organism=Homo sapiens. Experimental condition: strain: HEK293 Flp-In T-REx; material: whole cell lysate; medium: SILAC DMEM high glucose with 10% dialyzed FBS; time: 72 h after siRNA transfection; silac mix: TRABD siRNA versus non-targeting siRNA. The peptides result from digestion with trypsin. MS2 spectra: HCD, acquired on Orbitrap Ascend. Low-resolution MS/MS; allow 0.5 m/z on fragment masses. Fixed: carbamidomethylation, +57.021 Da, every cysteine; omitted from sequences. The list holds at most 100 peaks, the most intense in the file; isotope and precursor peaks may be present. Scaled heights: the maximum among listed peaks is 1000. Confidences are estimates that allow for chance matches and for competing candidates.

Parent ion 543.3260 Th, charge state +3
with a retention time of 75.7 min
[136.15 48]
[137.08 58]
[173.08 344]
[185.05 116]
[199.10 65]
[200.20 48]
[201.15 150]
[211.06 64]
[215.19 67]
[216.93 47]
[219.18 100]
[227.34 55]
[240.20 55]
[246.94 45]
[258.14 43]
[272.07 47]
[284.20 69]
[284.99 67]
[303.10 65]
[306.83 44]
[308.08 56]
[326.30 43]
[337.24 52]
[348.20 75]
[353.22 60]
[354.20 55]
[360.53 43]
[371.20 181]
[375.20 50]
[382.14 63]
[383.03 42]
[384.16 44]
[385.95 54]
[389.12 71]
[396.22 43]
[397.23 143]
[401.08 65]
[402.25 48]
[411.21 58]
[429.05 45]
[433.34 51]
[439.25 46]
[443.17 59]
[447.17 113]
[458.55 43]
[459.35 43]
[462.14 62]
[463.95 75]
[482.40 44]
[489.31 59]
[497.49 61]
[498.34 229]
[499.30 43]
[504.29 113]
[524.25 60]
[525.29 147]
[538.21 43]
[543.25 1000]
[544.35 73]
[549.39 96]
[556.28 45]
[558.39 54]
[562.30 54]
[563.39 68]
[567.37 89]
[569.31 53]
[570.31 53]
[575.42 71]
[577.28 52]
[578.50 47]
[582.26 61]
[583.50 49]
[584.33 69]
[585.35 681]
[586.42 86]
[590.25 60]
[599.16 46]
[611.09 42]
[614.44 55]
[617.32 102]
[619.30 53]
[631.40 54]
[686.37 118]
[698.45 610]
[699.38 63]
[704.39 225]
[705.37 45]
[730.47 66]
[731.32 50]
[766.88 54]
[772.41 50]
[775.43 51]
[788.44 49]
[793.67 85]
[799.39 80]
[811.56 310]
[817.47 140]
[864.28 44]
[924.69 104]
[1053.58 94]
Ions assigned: a2 at 173.08; y1 at 185.05; b2 at 201.15; y2 at 284.20; b3 at 348.20; y3 at 397.23; y4 at 498.34; y4 M+1 at 499.30; b5-17 at 558.39; y5-18 at 567.37; b5 at 575.42; y5 at 585.35; y5 M+1 at 586.42; b6-18 at 686.37; y6 at 698.45; y6 M+1 at 699.38; b6 at 704.39; b6 M+1 at 705.37; y7 at 811.56; b7 at 817.47; y8 at 924.69; y9 at 1053.58
Proposed sequence: SLFVQELLLSTLVR(+10.01) - 99%
Mods: a heavy SILAC label on R14; Explained intensity: 40%; Source protein: E3 ubiquitin-protein ligase KCMF1 (KCMF1, Q9P0J7); Location: 317-330; Precursor neutral mass: 1626.956 Da; Stretches of unproven order: S1-L2, V4-Q5